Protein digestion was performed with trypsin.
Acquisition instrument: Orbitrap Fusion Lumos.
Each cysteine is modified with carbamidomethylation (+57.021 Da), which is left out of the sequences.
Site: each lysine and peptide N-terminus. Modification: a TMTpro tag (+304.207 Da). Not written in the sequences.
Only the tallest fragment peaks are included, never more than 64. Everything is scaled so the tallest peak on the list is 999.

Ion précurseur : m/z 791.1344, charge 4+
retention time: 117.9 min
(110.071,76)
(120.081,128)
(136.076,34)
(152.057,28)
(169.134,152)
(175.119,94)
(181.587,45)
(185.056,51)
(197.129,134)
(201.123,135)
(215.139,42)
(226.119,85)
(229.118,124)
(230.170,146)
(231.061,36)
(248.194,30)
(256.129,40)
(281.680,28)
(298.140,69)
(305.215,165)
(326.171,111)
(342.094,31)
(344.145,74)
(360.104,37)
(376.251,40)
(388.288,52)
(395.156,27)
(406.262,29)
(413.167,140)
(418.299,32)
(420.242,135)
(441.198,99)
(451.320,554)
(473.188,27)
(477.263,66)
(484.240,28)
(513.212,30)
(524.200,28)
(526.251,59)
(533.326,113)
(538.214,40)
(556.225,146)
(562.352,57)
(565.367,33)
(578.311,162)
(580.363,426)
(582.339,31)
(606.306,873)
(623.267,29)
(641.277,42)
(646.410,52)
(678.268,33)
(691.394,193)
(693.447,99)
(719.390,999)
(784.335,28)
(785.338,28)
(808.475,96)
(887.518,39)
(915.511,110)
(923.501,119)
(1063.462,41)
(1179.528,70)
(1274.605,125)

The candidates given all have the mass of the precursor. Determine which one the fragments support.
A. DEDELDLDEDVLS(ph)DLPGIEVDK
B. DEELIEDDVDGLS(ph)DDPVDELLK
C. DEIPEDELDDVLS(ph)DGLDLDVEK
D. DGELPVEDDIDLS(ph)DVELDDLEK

D

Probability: 0.99
Matched peaks:
m/z 169.134: internal PV-CO
m/z 197.129: internal PV
m/z 201.123: internal VE-CO
m/z 229.118: internal VE
m/z 231.061: internal DD
m/z 281.680: y2-H2O^2
m/z 305.215: tag ion
m/z 326.171: internal PVE
m/z 342.094: internal EDD-H2O
m/z 344.145: internal VED
m/z 360.104: internal EDD
m/z 420.242: b1
m/z 441.198: internal PVED
m/z 451.320: y1
m/z 473.188: internal EDDI
m/z 477.263: b2
m/z 556.225: internal PVEDD
m/z 562.352: y2-H2O
m/z 578.311: a3
m/z 580.363: y2
m/z 606.306: b3
m/z 691.394: a4
m/z 693.447: y3
m/z 719.390: b4
m/z 808.475: y4
m/z 887.518: a6
m/z 915.511: b6
m/z 923.501: y5
m/z 1274.605: b9